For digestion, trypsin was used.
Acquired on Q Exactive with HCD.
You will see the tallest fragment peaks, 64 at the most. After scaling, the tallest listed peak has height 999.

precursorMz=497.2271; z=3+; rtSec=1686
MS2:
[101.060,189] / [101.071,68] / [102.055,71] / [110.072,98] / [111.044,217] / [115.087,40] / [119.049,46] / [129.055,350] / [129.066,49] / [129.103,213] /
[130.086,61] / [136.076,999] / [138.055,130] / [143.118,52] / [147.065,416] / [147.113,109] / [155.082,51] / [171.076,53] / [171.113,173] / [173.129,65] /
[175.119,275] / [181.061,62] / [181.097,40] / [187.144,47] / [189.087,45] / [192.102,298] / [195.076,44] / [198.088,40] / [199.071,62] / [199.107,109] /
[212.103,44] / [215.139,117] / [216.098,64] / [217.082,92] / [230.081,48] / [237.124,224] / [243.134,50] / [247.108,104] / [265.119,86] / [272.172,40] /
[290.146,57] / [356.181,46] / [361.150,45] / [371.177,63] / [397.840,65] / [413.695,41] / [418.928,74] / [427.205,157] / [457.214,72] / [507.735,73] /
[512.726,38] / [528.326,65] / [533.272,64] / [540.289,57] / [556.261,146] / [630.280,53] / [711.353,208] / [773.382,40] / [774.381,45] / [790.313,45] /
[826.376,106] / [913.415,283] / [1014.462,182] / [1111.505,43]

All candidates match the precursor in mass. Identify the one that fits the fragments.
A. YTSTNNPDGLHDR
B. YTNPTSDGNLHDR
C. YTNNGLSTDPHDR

Result: B, YTNPTSDGNLHDR.

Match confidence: 99%
Explained peaks: 175.119 y1 | 290.146 y2 | 427.205 y3 | 540.289 y4 | 711.353 y6 | 356.181 y6 2+ | 826.376 y7 | 413.695 y7 2+ | 913.415 y8 | 457.214 y8 2+ | 1014.462 y9 | 507.735 y9 2+ | 1111.505 y10 | 556.261 y10 2+ | 371.177 y10 3+ | 265.119 b2 | 247.108 b2-H2O | 361.150 b3-H2O | 237.124 a2 | 171.076 int. TS-H2O | 171.113 int. PT-CO | 181.097 int. PT-H2O | 189.087 int. TS | 198.088 int. TN-H2O | 199.107 int. PT | 212.103 int. NP | 216.098 int. TN | 110.072 immonium H | 136.076 immonium Y